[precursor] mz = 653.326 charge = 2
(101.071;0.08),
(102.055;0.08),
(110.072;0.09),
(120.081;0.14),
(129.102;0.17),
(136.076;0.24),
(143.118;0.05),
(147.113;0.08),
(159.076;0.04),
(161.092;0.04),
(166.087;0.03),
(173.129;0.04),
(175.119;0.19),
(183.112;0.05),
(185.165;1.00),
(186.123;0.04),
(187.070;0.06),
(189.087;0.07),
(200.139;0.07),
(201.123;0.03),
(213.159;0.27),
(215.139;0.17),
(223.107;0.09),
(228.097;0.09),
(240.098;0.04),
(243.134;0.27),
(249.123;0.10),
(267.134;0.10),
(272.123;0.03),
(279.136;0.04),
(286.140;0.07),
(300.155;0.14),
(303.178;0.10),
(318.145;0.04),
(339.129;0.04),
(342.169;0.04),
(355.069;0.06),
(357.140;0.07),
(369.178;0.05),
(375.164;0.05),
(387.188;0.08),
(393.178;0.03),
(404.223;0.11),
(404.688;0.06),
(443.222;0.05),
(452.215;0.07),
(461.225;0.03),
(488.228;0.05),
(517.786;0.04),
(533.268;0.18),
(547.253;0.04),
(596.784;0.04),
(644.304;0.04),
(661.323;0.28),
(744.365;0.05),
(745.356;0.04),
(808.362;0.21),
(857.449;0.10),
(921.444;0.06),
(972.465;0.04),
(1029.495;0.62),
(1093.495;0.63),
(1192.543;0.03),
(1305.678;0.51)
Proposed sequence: LVGDLM(ox)QETGAR
Est. probability: 0.99
Modified residues: oxidation on M6 | Intensity explained: 56% | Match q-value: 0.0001 | Taxon: Danio rerio | Observed mass: 1304.637 Da | Residues whose order the peaks leave open: G3-D4, G10-A11
Fragment assignments:
- imm. Q, 101.071
- imm. E, 102.055
- int(TG), 159.076
- y1, 175.119
- a2, 185.165
- b2, 213.159
- int(VGD), 272.123
- int(GDL), 286.140
- y3, 303.178
- y4, 404.223
- y7++, 404.688
- y8-H2O++, 452.215
- y8++, 461.225
- y5, 533.268
- y10++, 547.253
- y11++, 596.784
- y6-NH3, 644.304
- y6, 661.323
- y7-CH4SO, 744.365
- y7, 808.362
- y8-CH4SO, 857.449
- y8, 921.444
- y10-CH4SO, 1029.495
- y10, 1093.495

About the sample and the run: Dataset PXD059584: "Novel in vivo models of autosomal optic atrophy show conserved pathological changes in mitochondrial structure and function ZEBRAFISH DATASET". Source species: Danio rerio. 25 larval heads lysed in LYSE buffer with beads and sonication; iST kit (PreOmics) digestion; C18 nano-LC (Ultimate 3000 RSLCnano) on Q Exactive, HCD; MaxQuant label-free quantification. Protease: trypsin. MS instrument: Q Exactive. Processing: isotope clusters collapsed and converted to charge 1; other peaks left as measured.